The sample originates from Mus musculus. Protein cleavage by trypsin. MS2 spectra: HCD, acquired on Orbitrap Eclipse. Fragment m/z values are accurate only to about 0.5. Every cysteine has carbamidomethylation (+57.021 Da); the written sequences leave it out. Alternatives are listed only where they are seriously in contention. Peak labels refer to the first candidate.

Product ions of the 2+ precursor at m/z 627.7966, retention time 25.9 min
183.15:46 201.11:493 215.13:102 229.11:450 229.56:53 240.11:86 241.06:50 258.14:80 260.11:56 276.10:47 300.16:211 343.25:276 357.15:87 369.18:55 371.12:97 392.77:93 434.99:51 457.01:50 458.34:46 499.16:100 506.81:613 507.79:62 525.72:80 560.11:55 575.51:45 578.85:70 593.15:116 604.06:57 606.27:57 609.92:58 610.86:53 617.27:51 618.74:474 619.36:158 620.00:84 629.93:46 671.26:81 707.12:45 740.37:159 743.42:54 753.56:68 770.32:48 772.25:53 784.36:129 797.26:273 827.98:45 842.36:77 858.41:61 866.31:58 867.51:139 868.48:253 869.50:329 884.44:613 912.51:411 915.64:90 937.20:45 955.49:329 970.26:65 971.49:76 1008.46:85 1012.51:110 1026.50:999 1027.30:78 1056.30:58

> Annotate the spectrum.
276.10 = y2, 593.15 = y5, 740.37 = y6, 797.26 = y7, 884.44 = y8, 955.49 = y9, 1026.50 = y10, 229.11 = b2, 300.16 = b3, 371.12 = b4, 458.34 = b5, 258.14 = y2-H2O, 866.31 = y8-H2O, 1008.46 = y10-H2O, 201.11 = a2, 343.25 = a4, 618.74 = precursor-H2O++, 1027.30 = y10 isotope

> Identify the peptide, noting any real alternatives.
VEAASGFTSEEK
Reliability: 0.99

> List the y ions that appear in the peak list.
y2, y5, y6, y7, y8, y9 and y10.

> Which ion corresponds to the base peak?
m/z 1026.50 represents y10, namely the last 10 residues (AASGFTSEEK), charge 1+.